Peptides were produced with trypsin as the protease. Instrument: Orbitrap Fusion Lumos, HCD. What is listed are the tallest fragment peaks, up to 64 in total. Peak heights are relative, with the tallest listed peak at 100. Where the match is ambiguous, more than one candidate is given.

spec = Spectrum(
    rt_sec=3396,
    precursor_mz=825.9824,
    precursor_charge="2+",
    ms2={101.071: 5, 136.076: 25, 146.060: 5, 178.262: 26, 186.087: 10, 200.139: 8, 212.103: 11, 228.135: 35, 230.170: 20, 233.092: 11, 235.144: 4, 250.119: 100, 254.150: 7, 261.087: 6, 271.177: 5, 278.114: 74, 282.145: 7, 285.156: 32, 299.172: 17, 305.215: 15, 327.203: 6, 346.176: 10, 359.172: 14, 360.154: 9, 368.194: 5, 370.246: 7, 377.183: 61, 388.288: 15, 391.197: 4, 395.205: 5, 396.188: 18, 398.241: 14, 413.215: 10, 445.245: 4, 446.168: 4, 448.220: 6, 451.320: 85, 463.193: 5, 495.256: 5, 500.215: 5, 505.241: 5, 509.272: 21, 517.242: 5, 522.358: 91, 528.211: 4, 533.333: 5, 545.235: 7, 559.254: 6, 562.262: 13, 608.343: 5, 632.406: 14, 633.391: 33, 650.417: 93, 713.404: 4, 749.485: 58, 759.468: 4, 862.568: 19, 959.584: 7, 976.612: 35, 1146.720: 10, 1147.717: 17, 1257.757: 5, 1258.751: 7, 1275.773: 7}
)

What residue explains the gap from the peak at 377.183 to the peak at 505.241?
Observed difference: 128.058. Matching residue: glutamine (Q). Residue mass: 128.059.

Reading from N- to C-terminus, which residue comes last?
K = lysine.

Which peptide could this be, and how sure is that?
NYVQGINLVQAK[TMTpro]
Conf.: very strong, 99%

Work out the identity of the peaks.
| m/z | ion |
|---|---|
| 451.320 | y1 |
| 522.358 | y2 |
| 650.417 | y3 |
| 749.485 | y4 |
| 862.568 | y5 |
| 976.612 | y6 |
| 1146.720 | y8 |
| 278.114 | b2 |
| 377.183 | b3 |
| 505.241 | b4 |
| 562.262 | b5 |
| 632.406 | y3-18 |
| 633.391 | y3-17 |
| 959.584 | y6-17 |
| 1257.757 | y9-17 |
| 261.087 | b2-17 |
| 359.172 | b3-18 |
| 360.154 | b3-17 |
| 545.235 | b5-17 |
| 250.119 | a2 |
| 186.087 | int QG |
| 200.139 | int VQ-28 |
| 228.135 | int VQ |
| 285.156 | int VQG |
| 299.172 | int QGI |
| 327.203 | int NLV |
| 391.197 | int YVQ |
| 398.241 | int VQGI |
| 413.215 | int QGIN |
| 448.220 | int YVQG |
| 101.071 | immonium Q |
| 136.076 | immonium Y |
| 305.215 | cleaved tag |
| 1258.751 | y9-17 isotope |

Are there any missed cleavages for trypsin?
Count: 0.